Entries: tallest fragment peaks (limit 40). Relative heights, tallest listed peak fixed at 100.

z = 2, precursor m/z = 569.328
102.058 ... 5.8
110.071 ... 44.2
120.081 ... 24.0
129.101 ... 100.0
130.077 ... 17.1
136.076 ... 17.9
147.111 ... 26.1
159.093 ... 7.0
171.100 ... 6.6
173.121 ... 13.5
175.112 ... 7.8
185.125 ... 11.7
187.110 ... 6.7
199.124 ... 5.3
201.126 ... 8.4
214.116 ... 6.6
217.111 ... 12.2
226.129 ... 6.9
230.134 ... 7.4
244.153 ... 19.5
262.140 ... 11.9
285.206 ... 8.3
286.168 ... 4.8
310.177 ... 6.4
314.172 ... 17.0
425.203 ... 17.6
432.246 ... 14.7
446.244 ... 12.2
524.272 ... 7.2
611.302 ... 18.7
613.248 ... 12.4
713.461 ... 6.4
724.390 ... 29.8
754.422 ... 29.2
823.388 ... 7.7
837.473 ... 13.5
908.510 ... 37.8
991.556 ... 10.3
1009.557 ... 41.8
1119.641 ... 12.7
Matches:
- KTAILSVYDK (prob. 0.99)
Bonds covered: 9 of 9
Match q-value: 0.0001
Observed mass: 1136.641 Da
Annotated peaks:
y1-H2O 129.101
y9 1009.557
y8 908.510
y6 724.390
y1 147.111
y5 611.302
imm(Y) 136.076
y3 425.203
y7 837.473
y8-NH3^2 446.244
y2 262.140
b9 991.556
y4 524.272
b7 713.461

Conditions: Digestion protease: trypsin.